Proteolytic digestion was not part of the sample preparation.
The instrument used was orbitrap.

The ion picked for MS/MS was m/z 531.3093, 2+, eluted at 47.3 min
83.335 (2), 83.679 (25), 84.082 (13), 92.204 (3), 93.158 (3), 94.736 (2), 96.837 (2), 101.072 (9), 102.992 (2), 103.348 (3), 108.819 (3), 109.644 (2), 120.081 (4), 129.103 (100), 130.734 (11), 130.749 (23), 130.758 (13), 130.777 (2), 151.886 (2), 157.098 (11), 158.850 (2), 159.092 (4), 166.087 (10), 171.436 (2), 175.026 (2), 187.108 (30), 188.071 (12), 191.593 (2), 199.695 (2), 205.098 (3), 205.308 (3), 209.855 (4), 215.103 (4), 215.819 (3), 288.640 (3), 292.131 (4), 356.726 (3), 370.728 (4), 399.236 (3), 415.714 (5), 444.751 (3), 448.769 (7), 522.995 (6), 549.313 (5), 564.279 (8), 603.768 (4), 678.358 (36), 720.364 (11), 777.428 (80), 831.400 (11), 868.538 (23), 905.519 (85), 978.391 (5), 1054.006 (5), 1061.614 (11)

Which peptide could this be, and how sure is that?
GVKVERQVF (near certain, 99%)

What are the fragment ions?
166.087 [y1], 549.313 [y4], 678.358 [y5], 777.428 [y6], 905.519 [y7], 157.098 [b2], 399.236 [b7²⁺], 448.769 [b8²⁺], 444.751 [y7-NH3²⁺], 129.103 [a2], 1061.614 [parent], 84.082 [immonium K-NH3], 101.072 [immonium Q], 120.081 [immonium F]

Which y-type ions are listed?
y1, y4, y5, y6 and y7.

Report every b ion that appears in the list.
b2, b7 and b8.